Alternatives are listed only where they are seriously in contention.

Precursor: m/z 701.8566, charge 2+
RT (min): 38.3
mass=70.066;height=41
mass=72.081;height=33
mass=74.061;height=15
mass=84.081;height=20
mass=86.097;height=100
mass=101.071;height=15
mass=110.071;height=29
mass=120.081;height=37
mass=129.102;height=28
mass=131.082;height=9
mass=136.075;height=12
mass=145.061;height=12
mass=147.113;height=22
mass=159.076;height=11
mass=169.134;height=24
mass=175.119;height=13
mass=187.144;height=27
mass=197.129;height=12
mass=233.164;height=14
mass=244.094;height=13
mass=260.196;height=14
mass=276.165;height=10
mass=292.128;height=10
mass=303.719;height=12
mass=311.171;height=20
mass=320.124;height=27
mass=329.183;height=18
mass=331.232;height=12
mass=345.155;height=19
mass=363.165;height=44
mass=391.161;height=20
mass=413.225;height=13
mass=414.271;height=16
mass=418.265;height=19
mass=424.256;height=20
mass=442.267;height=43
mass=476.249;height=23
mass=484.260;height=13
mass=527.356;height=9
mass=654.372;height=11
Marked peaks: y1 +R (175.119) | y2 +T (276.165) | y3 +H (413.225) | y4 +A (484.260) | y6 +GI (654.372) | b3 +AN[Deamidated]G (244.094) | b4 +F (391.161) | a2 (159.076) | a4 (363.165) | internal N[Deamidated]GF (320.124) | internal SGIA (329.183) | imm T (74.061) | imm L/I (86.097) | imm H (110.071) | imm F (120.081)
Putative IDs:
- AN[Deamidated]GFIGTSGIAHTR (prob. 0.80)
Measured neutral mass: 1401.699 Da

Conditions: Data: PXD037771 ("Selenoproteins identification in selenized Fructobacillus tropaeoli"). Sampled organism(s): Fructobacillus tropaeoli. The sample: strain: CRL 2034; material: cell-free extract; medium: MRSf; time: 24 h growth; extract: size-exclusion chromatography selenium peak fraction, trypsin digest. Digestion of the proteins employed trypsin. MS/MS on Q Exactive HF, fragmentation by HCD.